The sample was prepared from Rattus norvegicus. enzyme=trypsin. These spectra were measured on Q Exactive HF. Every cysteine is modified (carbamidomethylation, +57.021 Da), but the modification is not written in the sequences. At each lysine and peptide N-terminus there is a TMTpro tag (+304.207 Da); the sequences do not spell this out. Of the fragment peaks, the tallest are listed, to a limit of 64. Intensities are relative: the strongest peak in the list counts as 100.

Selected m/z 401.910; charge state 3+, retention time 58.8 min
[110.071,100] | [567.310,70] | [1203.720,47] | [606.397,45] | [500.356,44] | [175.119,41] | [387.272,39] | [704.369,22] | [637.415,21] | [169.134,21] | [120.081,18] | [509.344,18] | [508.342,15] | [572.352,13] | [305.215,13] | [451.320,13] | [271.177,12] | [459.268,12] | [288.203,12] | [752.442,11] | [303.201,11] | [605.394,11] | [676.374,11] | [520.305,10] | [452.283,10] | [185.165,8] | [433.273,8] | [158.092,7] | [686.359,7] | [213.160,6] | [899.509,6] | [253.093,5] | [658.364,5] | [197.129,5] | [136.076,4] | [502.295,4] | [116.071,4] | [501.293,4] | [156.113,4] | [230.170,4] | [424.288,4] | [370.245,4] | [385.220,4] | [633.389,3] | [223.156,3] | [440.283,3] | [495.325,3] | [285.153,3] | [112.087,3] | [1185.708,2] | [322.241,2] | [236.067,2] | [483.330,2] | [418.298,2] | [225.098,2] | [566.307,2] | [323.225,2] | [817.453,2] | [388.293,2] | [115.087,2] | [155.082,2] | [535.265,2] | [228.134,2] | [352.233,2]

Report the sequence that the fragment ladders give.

From precursor m/z 401.910 and charge 3+, the neutral mass comes to 1202.708 Da.

Reading from the C-terminal end, the y series starts at water plus a proton (19.018):
y1 175.119: +156.101 = R
y2 288.203: +113.084 = L/I
y3 387.272: +99.069 = V
y4 500.356: +113.084 = L/I
y5 637.415: +137.059 = H
y6 752.442: +115.027 = D
Step from the final y ion to the whole peptide (MH+): 451.27 = F with the terminal +304.21

b ladder, read from the N-terminal end, beginning with a proton (1.007):
b1 452.283: +451.276 = F with the terminal +304.21
b2 567.310: +115.027 = D
b3 704.369: +137.059 = H
b4 817.453: +113.084 = L/I
Last b ion to MH+ minus water: 368.25 = an unread stretch

The peptide that matches is FDHLVLR, with a calculated mass of 1202.710 Da. The masses do not tell L from I, so that choice is not read from the ladders.

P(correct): 99%
Peaks accounted for: 175.12 y(1); 288.20 y(2); 387.27 y(3); 500.36 y(4); 637.42 y(5); 752.44 y(6); 452.28 b(1); 567.31 b(2); 704.37 b(3); 817.45 b(4); 158.09 y(1)-17; 271.18 y(2)-17; 370.25 y(3)-17; 483.33 y(4)-17; 686.36 b(3)-18; 424.29 a(1); 676.37 a(3); 1203.72 parent; 185.17 int LV-28; 213.16 int LV; 225.10 int DH-28; 253.09 int DH; 110.07 imm H; 112.09 imm R-17; 120.08 imm F; 305.22 cleaved tag